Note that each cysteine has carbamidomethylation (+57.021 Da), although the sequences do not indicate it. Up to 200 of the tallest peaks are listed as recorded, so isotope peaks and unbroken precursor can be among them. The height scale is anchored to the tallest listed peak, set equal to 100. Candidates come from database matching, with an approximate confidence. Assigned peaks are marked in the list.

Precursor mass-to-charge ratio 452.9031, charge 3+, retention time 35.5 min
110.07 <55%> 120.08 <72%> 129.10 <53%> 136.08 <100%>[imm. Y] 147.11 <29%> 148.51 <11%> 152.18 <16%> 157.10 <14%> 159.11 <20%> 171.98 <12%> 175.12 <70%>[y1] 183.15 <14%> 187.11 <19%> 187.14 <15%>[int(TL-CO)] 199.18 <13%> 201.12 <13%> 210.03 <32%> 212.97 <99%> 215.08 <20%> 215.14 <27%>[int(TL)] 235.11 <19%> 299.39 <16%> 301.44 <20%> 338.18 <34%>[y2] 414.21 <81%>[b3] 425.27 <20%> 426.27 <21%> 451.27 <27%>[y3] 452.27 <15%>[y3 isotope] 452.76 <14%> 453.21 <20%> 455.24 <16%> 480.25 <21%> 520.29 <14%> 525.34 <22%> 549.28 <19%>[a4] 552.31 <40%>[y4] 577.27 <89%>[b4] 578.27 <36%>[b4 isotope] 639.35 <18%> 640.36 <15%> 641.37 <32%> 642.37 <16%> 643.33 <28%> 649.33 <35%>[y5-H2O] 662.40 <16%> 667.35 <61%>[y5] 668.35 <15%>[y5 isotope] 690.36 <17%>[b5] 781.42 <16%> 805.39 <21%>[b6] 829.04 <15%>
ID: RQEYLDTLYR [99%]
Calculated mass: 1355.6834 Da | Precursor error: +3.0 ppm | Matched intensity: 45% | Cleavages seen: 7 of 9 | Neutral mass: 1355.687 Da

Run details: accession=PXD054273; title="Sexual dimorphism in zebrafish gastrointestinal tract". The sample was sourced from Danio rerio. Sample details: material: gastrointestinal tract. The enzyme used for digestion was trypsin. Tandem mass spectra were obtained on Q Exactive HF by means of HCD fragmentation.